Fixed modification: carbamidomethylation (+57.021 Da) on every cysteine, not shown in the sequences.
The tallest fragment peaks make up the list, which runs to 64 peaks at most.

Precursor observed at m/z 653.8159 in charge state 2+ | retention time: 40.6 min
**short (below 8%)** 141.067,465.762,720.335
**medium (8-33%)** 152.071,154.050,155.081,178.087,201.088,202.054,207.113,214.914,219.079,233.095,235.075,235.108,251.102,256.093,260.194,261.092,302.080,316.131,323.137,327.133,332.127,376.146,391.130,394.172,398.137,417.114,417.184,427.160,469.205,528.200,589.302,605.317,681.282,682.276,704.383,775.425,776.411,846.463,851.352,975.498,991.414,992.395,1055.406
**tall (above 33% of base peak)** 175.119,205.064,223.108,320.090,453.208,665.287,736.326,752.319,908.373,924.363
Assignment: AEMEAAVAACKR (very strong, 99%)
Modified residues: only the fixed ones
Molecular formula: C52H91N17O18S2
Bond coverage: 7 of 11
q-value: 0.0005
Protein: Methylmalonate-semialdehyde/malonate-semialdehyde dehydrogenase [acylating], mitochondrial (Aldh6a1, Q02253)
Taxon: Rattus norvegicus
Neutral mass: 1305.617 Da
Residues whose order the peaks leave open: A1-E2, A8-K11
Marked peaks:
175.119 y(1)
605.317 y(5)
704.383 y(6)
775.425 y(7)
846.463 y(8)
975.498 y(9)
201.088 b(2)
332.127 b(3)
Apparently also in the isolation window: YSM[Oxidation]GDAPDYDR/2 at m/z 653.26, with b(2) 251.102, b(3) 398.137, y(3) 453.208, y(5) 665.287, y(6) 736.326, y(7) 851.352, y(8) 908.373, y(9) 1055.406

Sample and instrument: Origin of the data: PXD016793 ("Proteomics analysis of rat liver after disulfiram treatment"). Sample from Rattus norvegicus. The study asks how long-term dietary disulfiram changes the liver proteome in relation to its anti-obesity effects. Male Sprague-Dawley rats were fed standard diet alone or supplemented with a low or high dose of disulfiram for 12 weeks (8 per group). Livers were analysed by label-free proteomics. Experimental condition: strain: Sprague-Dawley; material: liver; treatment: disulfiram; dose: 100 mg/kg body weight; medium: standard diet; time: 12 weeks. Cleaved with trypsin. Instrument and fragmentation method: Q Exactive, HCD.